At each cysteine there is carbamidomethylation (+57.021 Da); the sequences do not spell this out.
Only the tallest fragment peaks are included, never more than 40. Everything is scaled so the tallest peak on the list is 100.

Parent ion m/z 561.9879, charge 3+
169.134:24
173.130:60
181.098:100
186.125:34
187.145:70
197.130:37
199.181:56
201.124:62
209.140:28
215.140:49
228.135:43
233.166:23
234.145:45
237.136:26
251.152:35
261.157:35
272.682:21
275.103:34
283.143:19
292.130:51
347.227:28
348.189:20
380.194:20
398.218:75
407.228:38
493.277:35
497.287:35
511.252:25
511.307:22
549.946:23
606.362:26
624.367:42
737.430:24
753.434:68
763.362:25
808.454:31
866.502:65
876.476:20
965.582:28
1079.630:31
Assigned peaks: 753.434 [y6]; 866.502 [y7]; 292.130 [b2]; 261.157 [y2]; 493.277 [internal IEIH]; 275.103 [b2-NH3]; 1079.630 [y9]; 965.582 [y8]; 511.307 [y4]; 380.194 [internal EIH]
Top candidate: YQSLINVIEIHINK, very strong, 98%
Modifications: none
Formula: C77H126N20O22
Calculated mass: 1682.9356 Da
Precursor mass error: +3.7 ppm
Backbone bonds with an ion: 7 of 13
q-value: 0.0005
Measured neutral mass: 1682.942 Da

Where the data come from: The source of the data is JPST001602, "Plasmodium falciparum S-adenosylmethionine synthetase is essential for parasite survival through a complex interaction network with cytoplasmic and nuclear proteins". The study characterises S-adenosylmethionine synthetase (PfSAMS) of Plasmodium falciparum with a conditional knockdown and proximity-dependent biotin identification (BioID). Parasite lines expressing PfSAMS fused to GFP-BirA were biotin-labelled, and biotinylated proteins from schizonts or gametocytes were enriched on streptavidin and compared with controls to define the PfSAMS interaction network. The sample: organism: Plasmodium falciparum; strain: NF54; extract: streptavidin pull-down of biotinylated proteins; method: nanoLC-MS/MS Orbitrap Exploris 480 DDA positive mode. enzyme=trypsin. Tandem mass spectra were obtained by HCD.